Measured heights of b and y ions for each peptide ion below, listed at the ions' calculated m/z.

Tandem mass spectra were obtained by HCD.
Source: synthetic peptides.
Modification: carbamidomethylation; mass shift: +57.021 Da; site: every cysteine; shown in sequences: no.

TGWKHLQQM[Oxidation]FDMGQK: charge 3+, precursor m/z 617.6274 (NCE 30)
(147.113, 80) <y1+>
(159.076, 39) <b2+>
(332.193, 25) <y3+>
(345.156, 21) <b3+>
(426.230, 42) <b7++>
(463.233, 100) <y4+>
(473.251, 18) <b4+>
(490.259, 31) <b8++>
(563.777, 11) <b9++>
(578.260, 48) <y5+>
(610.310, 10) <b5+>
(637.311, 7) <b10++>
(689.816, 28) <y11++>
(694.824, 48) <b11++>
(723.394, 47) <b6+>
(725.329, 60) <y6+>
(753.863, 44) <y12++>
(788.855, 20) <b13++>
(846.903, 32) <y13++>
(851.452, 29) <b7+>
(872.364, 28) <y7+>
(875.414, 32) <y14++>
(1000.423, 27) <y8+>

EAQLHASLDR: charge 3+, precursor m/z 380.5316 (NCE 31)
(175.119, 39) <y1+>
(201.087, 1) <b2+>
(202.119, 1) <y3++>
(290.146, 15) <y2+>
(290.148, 15) <b5++>
(349.683, 73) <y6++>
(403.230, 14) <y3+>
(406.225, 14) <y7++>
(470.254, 1) <y8++>
(490.262, 54) <y4+>
(505.773, 3) <y9++>
(561.299, 100) <y5+>
(698.358, 24) <y6+>
(811.442, 4) <y7+>

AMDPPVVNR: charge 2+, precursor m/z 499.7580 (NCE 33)
(175.119, 13) <y1+>
(203.085, 12) <b2+>
(289.162, 2) <y2+>
(292.679, 19) <y5++>
(318.112, 9) <b3+>
(341.206, 62) <y6++>
(388.230, 7) <y3+>
(398.719, 1) <y7++>
(415.165, 1) <b4+>
(487.299, 8) <y4+>
(584.352, 65) <y5+>
(681.404, 100) <y6+>
(796.431, 12) <y7+>

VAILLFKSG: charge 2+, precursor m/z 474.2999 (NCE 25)
(163.071, 14) <y2+>
(171.113, 57) <b2+>
(284.197, 54) <b3+>
(291.166, 18) <y3+>
(332.705, 2) <y6++>
(389.247, 32) <y7++>
(393.268, 2) <b7++>
(397.281, 27) <b4+>
(424.766, 1) <y8++>
(436.784, 1) <b8++>
(438.235, 47) <y4+>
(510.365, 10) <b5+>
(551.319, 93) <y5+>
(657.433, 7) <b6+>
(664.403, 100) <y6+>
(777.487, 61) <y7+>
(785.528, 2) <b7+>
(848.524, 27) <y8+>
(872.560, 1) <b8+>

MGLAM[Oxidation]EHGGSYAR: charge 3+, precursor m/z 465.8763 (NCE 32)
(175.119, 90) <y1+>
(189.069, 26) <b2+>
(302.153, 7) <b3+>
(374.180, 44) <y7++>
(438.702, 13) <y8++>
(512.219, 21) <y9++>
(547.738, 50) <y10++>
(553.273, 16) <y5+>
(604.280, 8) <y11++>
(610.294, 100) <y6+>
(632.791, 43) <y12++>
(747.353, 63) <y7+>
(876.396, 32) <y8+>

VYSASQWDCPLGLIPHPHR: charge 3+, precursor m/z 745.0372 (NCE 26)
(175.119, 16) <y1+>
(263.139, 42) <b2+>
(322.175, 15) <y5++>
(350.171, 17) <b3+>
(409.231, 29) <y3+>
(546.290, 5) <y4+>
(643.342, 100) <y5+>
(648.853, 8) <y11++>
(706.367, 27) <y12++>
(756.426, 6) <y6+>
(799.406, 33) <y13++>
(863.436, 17) <y14++>
(906.952, 24) <y15++>
(926.532, 19) <y8+>
(985.986, 56) <y17++>
(1136.669, 7) <y10+>

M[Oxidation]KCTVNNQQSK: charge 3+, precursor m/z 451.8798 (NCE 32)
(147.113, 50) <y1+>
(234.145, 33) <y2+>
(276.138, 37) <b2+>
(362.203, 18) <y3+>
(436.168, 13) <b3+>
(490.262, 24) <y4+>
(537.216, 70) <b4+>
(604.305, 50) <y5+>
(636.284, 16) <b5+>
(718.348, 100) <y6+>